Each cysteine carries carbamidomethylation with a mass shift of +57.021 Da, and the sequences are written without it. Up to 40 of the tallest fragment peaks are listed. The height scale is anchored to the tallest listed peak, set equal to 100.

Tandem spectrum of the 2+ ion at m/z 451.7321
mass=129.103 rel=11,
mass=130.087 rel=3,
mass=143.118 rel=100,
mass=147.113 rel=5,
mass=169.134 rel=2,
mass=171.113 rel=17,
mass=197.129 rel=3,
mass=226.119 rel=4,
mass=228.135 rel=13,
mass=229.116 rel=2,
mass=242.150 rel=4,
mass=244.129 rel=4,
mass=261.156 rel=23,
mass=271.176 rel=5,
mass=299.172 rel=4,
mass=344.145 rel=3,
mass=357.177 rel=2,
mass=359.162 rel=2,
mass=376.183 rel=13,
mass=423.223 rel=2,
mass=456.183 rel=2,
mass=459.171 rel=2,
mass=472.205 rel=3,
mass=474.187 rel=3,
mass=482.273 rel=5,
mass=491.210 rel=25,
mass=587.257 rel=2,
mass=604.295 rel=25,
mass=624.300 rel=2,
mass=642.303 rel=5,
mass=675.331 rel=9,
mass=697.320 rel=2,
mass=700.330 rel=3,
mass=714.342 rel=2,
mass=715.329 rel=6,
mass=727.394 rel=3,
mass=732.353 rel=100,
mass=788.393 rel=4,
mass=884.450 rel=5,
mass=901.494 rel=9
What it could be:
  GIGAIDDNK (near certain)
PTMs: none
Theoretical neutral mass: 901.4505 Da
Precursor error: -1.0 ppm
Intensity explained: 87%
Bond coverage: 8 of 8
Neutral mass: 901.450 Da
Order not shown by the fragments: none
Marked peaks: 147.113 -> y1, 261.156 -> y2, 376.183 -> y3, 491.210 -> y4, 604.295 -> y5, 675.331 -> y6, 732.353 -> y7, 423.223 -> y8^2, 171.113 -> b2, 228.135 -> b3, 299.172 -> b4, 129.103 -> y1-H2O, 130.087 -> y1-NH3, 244.129 -> y2-NH3, 474.187 -> y4-NH3, 714.342 -> y7-H2O, 715.329 -> y7-NH3, 624.300 -> b7-H2O, 143.118 -> a2, 271.176 -> a4, 242.150 -> internal IGA, 344.145 -> internal IDD, 357.177 -> internal GAID

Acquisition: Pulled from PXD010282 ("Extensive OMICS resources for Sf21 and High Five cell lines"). Organisms in this study: Spodoptera frugiperda and Trichoplusia ni. The sample: strain: High Five; material: cells; extract: tryptic peptides, high pH reversed-phase prefractionated; method: MaxQuant Andromeda peak list, HCD FTMS. The digesting enzyme was trypsin. These are deconvoluted peaks, so an ion of higher charge, the precursor included, can appear at its 1+ m/z.